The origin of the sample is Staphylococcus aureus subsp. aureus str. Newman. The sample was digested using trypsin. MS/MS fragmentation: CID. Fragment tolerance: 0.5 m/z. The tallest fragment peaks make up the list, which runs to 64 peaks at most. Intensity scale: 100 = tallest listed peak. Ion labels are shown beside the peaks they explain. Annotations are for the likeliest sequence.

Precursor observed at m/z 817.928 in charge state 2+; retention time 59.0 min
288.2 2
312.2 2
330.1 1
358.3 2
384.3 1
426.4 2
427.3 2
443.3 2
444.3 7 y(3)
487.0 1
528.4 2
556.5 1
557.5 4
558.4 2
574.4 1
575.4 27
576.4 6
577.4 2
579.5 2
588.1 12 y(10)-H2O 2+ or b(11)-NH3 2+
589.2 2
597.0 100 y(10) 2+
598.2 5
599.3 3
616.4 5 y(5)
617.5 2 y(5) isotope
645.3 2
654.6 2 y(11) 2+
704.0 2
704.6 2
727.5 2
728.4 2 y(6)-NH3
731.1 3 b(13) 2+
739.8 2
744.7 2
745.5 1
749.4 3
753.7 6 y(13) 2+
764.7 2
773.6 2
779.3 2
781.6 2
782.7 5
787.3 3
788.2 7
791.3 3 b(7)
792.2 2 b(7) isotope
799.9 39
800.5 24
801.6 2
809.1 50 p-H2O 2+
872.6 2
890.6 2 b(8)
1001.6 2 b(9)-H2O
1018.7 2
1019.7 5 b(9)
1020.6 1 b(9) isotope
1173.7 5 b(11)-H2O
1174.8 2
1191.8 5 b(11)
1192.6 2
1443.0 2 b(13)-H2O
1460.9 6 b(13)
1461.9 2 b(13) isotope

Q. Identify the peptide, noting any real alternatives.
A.
1. EVVDGYKVEGDLRR (99%)